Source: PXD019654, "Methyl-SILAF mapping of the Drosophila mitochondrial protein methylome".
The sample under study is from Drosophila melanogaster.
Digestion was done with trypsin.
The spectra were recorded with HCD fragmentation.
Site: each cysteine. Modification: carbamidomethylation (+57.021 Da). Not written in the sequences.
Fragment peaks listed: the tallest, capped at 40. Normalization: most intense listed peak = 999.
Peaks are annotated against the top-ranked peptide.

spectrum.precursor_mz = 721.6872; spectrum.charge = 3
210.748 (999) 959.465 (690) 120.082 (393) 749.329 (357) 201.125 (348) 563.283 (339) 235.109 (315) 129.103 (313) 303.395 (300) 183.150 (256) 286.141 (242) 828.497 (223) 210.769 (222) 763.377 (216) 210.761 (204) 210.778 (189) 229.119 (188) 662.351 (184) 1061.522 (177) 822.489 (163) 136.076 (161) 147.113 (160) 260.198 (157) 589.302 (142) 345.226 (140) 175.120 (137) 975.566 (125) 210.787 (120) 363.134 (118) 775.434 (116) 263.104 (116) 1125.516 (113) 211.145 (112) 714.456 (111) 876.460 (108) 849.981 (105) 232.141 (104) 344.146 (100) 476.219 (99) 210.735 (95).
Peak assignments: y1 (175.120), y2 (232.141), y3 (345.226), y6 (749.329), y8 (959.465), b3 (363.134), b4 (476.219), b5 (589.302), LDG internal (286.141)
Possible sequences: {"TNM[Oxidation]LLQLDGTTPICEDIGR": "probable"}
Mods: oxidation on M3
Molecular formula: C89H151N25O33S2
Monoisotopic mass: 2162.0348 Da
Error: +2.3 ppm
Intensity explained: 23%
Cleavages seen: 8 of 18
Taxon: Drosophila melanogaster
Precursor neutral mass: 2162.040 Da